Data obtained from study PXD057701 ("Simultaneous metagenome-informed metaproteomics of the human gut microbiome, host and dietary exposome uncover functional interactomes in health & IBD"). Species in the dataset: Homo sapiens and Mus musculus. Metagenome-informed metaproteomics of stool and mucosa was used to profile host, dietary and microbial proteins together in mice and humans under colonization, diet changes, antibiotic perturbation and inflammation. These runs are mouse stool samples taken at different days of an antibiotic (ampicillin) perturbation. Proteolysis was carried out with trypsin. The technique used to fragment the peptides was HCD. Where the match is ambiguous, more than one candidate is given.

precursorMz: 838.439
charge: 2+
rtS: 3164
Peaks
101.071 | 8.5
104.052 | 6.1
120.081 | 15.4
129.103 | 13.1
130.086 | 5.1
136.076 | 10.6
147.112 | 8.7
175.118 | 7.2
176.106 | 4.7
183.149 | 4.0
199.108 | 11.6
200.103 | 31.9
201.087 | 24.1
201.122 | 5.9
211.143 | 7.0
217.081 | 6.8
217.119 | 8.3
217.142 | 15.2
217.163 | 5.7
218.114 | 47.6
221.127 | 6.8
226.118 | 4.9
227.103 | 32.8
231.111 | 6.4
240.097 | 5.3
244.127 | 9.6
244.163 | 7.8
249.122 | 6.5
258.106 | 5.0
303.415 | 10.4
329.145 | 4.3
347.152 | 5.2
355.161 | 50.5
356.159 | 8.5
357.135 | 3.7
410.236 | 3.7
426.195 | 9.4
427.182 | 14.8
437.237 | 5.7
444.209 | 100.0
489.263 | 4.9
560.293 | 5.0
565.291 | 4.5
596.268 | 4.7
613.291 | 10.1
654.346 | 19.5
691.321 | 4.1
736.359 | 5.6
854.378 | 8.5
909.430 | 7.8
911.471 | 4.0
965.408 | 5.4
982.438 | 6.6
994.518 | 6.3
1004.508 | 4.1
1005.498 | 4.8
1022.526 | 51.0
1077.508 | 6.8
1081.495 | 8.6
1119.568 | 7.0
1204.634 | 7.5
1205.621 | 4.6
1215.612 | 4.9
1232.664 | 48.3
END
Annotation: 101.07 is immonium Q, 183.15 is LP-CO internal, 199.11 is PE-CO internal, 200.10 is y_2-H2O, 201.09 is y_2-NH3, 211.14 is LP internal, 218.11 is y_2, 226.12 is QP internal, 227.10 is PE internal, 240.10 is EQ-H2O internal, 258.11 is EQ internal, 329.15 is y_3-H2O, 347.15 is y_3, 355.16 is PEQ internal, 426.20 is y_4-H2O, 427.18 is y_4-NH3, 437.24 is PLPE internal, 444.21 is y_4, 560.29 is b_11^2+, 596.27 is b_6-NH3, 613.29 is b_6, 654.35 is y_6, 1004.51 is b_10-H2O, 1005.50 is b_10-NH3, 1022.53 is b_10, 1119.57 is b_11, 1232.66 is b_12
Likeliest peptide: KGSPDQPQALPLPEQA
Est. probability: 90%
Modifications: none | Elemental formula: C73H118N20O25 | Explained intensity: 66% | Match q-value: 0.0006 | Protein: Apolipoprotein A-IV (Apoa4, P06728) | Protein positions: 361-376